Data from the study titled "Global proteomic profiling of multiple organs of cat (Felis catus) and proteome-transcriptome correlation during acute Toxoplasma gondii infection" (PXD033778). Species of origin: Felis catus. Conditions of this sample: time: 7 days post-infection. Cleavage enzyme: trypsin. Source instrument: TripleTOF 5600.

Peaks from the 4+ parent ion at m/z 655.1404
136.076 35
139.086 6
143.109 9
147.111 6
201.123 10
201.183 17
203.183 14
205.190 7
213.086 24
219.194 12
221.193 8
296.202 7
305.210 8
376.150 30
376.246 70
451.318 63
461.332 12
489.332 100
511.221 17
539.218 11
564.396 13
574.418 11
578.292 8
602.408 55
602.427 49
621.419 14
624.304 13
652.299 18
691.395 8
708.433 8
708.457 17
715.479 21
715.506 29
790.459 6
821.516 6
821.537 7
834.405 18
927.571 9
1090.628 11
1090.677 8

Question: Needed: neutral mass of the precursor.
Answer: Multiplying (m/z − 1.00728) by 4 gives a neutral mass of 2616.532 Da.

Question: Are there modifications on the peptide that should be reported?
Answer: Yes. To report: an iTRAQ 8-plex tag on the N-terminus and an iTRAQ 8-plex tag on K18.

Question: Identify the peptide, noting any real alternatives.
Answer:
1) [iTRAQ8plex]-ALLLPDYYLVTVMLSGIK[iTRAQ8plex]	0.99

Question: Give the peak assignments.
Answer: 136.076 [immonium Y] | 201.123 [int. VT] | 213.086 [int. PD] | 305.210 [tag ion] | 376.150 [int. PDY] | 376.246 [b1] | 451.318 [y1] | 461.332 [a2] | 489.332 [b2] | 564.396 [y2] | 574.418 [a3] | 602.427 [b3] | 621.419 [y3] | 652.299 [int. PDYYL] | 708.457 [y4] | 715.506 [b4] | 821.537 [y5] | 927.571 [b6] | 1090.628 [b7]

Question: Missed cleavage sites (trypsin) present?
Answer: Missed sites: 0.